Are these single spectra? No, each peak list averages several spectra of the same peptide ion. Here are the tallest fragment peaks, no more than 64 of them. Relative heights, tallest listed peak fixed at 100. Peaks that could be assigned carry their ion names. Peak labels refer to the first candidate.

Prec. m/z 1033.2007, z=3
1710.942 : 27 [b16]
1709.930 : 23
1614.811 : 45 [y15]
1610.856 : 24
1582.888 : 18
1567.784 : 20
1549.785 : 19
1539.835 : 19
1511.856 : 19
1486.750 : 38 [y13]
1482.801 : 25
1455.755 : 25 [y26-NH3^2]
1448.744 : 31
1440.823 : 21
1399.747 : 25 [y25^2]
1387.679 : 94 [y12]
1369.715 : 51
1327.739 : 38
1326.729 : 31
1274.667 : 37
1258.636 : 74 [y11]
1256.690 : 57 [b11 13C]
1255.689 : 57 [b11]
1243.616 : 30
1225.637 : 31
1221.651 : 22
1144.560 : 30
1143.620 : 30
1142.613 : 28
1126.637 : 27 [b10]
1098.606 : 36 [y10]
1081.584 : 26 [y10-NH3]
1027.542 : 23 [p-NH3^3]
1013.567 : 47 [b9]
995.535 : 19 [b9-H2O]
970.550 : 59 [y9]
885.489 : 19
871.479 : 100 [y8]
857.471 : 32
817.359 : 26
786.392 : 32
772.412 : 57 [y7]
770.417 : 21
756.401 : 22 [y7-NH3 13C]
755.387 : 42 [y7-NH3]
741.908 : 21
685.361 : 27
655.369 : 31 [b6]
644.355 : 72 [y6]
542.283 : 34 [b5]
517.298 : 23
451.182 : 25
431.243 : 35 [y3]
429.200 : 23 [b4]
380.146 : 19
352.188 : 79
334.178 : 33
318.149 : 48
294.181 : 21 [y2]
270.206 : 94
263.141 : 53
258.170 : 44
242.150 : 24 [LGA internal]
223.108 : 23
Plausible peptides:
1. GLEELLKTELEN(deam)LGAVEC(cam)QVVQGGVHFK, very high, 99%
Modified residues: deamidation on N12 and carbamidomethylation on C18
Bonds covered: 18 of 27
Organism: Escherichia coli
Residues whose order the peaks leave open: G1-E3, K7-E9, N12-L13, G14-A15, G23-V25, F27-K28

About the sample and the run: Sample source (organism): Escherichia coli. The fragments were produced by HCD.